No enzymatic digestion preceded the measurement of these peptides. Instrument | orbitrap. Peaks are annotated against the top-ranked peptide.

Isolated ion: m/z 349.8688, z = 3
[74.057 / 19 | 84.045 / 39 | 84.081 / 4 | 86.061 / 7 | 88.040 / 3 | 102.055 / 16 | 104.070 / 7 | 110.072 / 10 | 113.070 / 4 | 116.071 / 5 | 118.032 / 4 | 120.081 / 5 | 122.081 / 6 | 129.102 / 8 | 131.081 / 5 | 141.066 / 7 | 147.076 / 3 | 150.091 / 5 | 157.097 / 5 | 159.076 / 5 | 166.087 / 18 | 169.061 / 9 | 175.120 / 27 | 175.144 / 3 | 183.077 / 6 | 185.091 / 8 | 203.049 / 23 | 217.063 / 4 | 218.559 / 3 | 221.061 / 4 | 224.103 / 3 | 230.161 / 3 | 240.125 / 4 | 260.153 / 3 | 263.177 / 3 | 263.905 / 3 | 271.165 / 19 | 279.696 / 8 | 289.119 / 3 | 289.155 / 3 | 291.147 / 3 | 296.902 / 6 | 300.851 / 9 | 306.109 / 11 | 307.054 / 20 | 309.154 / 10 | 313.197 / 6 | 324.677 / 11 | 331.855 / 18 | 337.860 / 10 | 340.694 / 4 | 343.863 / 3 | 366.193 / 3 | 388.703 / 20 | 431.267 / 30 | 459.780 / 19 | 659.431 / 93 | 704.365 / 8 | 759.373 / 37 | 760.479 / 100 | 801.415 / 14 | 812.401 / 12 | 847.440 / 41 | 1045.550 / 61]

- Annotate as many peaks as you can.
  84.045 = imm. E-H2O; 84.081 = imm. K-NH3; 102.055 = a1; 159.076 = a2; 169.061 = b2-H2O; 175.120 = y1; 230.161 = y3^2+; 279.696 = y4^2+; 343.863 = p-H2O^3+; 431.267 = y7^2+; 459.780 = y8^2+; 659.431 = y5; 760.479 = y6

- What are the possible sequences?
  EGTTTVRKR, probability 0.99